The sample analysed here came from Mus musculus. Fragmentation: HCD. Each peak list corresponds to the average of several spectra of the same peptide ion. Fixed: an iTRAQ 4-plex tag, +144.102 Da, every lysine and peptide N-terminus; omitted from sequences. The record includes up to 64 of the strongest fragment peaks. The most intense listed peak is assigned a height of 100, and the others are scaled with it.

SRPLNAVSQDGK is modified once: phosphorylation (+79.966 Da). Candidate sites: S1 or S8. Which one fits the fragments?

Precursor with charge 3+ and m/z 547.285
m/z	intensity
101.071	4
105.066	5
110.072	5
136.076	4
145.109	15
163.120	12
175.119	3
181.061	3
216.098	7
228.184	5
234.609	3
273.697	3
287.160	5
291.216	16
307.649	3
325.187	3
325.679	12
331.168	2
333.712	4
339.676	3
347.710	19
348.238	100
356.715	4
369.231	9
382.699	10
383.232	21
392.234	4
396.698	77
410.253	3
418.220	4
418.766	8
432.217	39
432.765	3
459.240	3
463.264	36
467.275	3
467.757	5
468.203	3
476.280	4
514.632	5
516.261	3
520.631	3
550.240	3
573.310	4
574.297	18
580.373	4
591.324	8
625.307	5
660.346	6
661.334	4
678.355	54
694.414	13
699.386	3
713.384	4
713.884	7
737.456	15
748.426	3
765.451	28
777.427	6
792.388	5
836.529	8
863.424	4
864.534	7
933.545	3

Judged by b5²⁺ at 396.698, b6²⁺ at 432.217 and b4 at 678.355, the fit is to S1 and not to S8. Position of the modification: S1. Written out: S(+79.97)RPLNAVSQDGK.

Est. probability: 0.99
Matched peaks:
- 101.071: imm. Q
- 145.109: intact tag
- 216.098: int SQ
- 234.609: b2²⁺
- 287.160: y4-H2O²⁺
- 291.216: y1
- 325.187: int PLN
- 331.168: b4-NH3²⁺
- 339.676: b4²⁺
- 347.710: b5-H3PO4²⁺
- 348.238: y2
- 383.232: b6-H3PO4²⁺
- 396.698: b5²⁺
- 432.217: b6²⁺
- 432.765: b7-H3PO4²⁺
- 463.264: y3
- 468.203: b2
- 476.280: b8-H3PO4²⁺
- 514.632: prec-H3PO4³⁺
- 516.261: b8-H2O²⁺
- 573.310: y4-H2O
- 574.297: y4-NH3
- 580.373: b4-H3PO4
- 591.324: y4
- 660.346: b4-H2O
- 678.355: b4
- 694.414: b5-H3PO4
- 765.451: b6-H3PO4
- 777.427: y6
- 792.388: b5
- 863.424: b6